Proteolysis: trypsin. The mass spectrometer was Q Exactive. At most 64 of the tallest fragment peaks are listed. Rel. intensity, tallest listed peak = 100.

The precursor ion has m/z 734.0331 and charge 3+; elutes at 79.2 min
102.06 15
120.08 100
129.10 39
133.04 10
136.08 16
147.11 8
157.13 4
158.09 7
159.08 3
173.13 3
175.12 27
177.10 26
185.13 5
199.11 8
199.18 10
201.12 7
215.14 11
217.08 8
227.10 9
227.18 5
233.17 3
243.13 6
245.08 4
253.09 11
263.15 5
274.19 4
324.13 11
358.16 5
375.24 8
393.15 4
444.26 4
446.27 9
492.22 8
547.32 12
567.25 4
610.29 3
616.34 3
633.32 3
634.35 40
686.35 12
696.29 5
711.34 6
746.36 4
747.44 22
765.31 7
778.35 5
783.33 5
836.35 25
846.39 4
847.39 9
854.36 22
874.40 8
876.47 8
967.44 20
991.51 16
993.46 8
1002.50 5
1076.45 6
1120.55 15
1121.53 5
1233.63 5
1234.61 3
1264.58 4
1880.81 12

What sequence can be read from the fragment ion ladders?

With m/z 734.0331 and charge 3+, the precursor has a neutral mass of 2199.077 Da.

The y ions, taken from the C-terminus, build up from water plus a proton (19.018):
y1 175.12: +156.10 = R
y2 274.19: +99.07 = V
y3 375.24: +101.05 = T
y4 446.27: +71.03 = A
y5 547.32: +101.05 = T
y6 634.35: +87.03 = S
y7 747.44: +113.09 = L/I
y8 876.47: +129.03 = E
y9 991.51: +115.04 = D
y10 1120.55: +129.04 = E
y11 1233.63: +113.08 = L/I
From the final y ion to the full peptide (MH+): 966.45 = a gap, left open

Series: b; read from: N-terminus; start: a proton (1.007):
b2 253.09: +252.08 = possibly D + H
b3 324.13: +71.04 = A
b ion 567.25: +243.12 = possibly D + K, or G + W, or R + S
b ion 696.29: +129.04 = E
b ion 783.33: +87.04 = S
b ion 854.36: +71.03 = A
b ion 967.44: +113.08 = L/I

That gives (252.08 Da)A(243.12 Da)ESALLEDELSTATVR; these steps do not settle the rest. L = Leu or Ile.

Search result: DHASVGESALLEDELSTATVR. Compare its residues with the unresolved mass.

The gap of 252.08 is DH, calculated 252.086.
The gap of 243.12 is SVG, calculated 243.122.
Total: 2199.066 Da calculated, 2199.077 Da from the precursor.

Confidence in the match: 99%
Labelled peaks: 175.12 -> y1 | 274.19 -> y2 | 375.24 -> y3 | 446.27 -> y4 | 547.32 -> y5 | 634.35 -> y6 | 747.44 -> y7 | 876.47 -> y8 | 991.51 -> y9 | 1120.55 -> y10 | 1233.63 -> y11 | 253.09 -> b2 | 324.13 -> b3 | 567.25 -> b6 | 696.29 -> b7 | 783.33 -> b8 | 854.36 -> b9 | 967.44 -> b10 | 158.09 -> y1-NH3 | 616.34 -> y6-H2O | 393.15 -> b4-H2O | 492.22 -> b5-H2O | 765.31 -> b8-H2O | 836.35 -> b9-H2O | 157.13 -> int AL-CO | 159.08 -> int AS | 173.13 -> int LS-CO | 185.13 -> int AL | 199.18 -> int LL-CO | 201.12 -> int LS | 215.14 -> int LE-CO | 217.08 -> int ES | 227.18 -> int LL | 243.13 -> int LE | 245.08 -> int ED | 358.16 -> int LED | 102.06 -> imm. E